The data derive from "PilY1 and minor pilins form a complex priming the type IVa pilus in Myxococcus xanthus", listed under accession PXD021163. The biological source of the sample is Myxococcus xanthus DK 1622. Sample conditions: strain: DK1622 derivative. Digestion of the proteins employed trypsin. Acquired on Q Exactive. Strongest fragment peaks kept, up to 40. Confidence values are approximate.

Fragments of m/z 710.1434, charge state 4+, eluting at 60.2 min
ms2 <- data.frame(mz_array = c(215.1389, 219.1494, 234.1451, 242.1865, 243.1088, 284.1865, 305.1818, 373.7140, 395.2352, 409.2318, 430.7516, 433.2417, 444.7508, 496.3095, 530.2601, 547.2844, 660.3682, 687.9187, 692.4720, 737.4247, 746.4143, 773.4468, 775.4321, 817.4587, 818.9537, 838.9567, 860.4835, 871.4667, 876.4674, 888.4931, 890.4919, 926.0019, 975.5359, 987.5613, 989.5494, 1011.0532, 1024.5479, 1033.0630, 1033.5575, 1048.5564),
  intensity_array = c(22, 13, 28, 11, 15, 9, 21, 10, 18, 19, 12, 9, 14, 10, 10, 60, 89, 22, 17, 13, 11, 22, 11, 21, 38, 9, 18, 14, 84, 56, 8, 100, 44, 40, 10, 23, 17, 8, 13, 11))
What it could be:
1. IKYVQNAAVVDYVRGISTSILNQASK: 0.99
Mods: none | Precursor mass error: -0.1 ppm | Share of listed intensity explained: 86% | Species: Myxococcus xanthus | Precursor neutral mass: 2836.544 Da | Stretches of unproven order: I1-K2, Y3-N6, V13-G15, S17-T18, S25-K26
Marked peaks: {"234.1451": "y2", "242.1865": "b2", "243.1088": "int QN", "305.1818": "y3", "373.7140": "b6 2+", "409.2318": "b7 2+", "433.2417": "y4", "444.7508": "b8 2+", "530.2601": "y5-NH3", "547.2844": "y5", "660.3682": "y6", "737.4247": "y14 2+", "746.4143": "b6", "773.4468": "y7", "817.4587": "b7", "818.9537": "y15 2+", "838.9567": "b15 2+", "860.4835": "y8", "871.4667": "b8-NH3", "876.4674": "y16 2+", "888.4931": "b8", "926.0019": "y17 2+", "975.5359": "y18 2+", "987.5613": "b9", "989.5494": "b18 2+", "1011.0532": "y19 2+", "1024.5479": "b19-NH3 2+", "1033.0630": "b19 2+", "1033.5575": "b19 2+ isotope", "1048.5564": "y10"}